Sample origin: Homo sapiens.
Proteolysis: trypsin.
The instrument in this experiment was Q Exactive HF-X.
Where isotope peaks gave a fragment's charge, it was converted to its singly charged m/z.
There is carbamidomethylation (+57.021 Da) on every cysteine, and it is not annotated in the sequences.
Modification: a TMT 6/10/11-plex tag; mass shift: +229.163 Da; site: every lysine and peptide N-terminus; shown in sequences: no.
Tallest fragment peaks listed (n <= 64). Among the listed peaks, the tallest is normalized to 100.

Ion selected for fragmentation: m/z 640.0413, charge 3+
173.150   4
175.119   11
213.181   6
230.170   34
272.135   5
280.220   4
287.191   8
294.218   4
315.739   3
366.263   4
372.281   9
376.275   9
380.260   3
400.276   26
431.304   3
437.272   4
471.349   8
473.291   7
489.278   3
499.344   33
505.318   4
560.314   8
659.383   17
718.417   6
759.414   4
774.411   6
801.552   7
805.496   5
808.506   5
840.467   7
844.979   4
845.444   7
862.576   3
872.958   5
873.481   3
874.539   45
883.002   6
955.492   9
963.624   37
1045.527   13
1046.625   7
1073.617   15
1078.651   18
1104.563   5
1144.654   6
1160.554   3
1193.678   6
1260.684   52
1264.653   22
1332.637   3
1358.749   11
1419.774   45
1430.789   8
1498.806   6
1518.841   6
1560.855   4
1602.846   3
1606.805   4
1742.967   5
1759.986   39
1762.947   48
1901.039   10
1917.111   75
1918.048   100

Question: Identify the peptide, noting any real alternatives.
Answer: GLVPEDDTKEK - 0.99

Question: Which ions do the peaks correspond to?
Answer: 376.28 (y1), 505.32 (y2), 862.58 (y3), 963.62 (y4), 1078.65 (y5), 1193.68 (y6), 1419.77 (y8), 1518.84 (y9), 287.19 (b1), 400.28 (b2), 499.34 (b3), 840.47 (b6), 955.49 (b7), 372.28 (a2), 471.35 (a3), 230.17 (intact tag)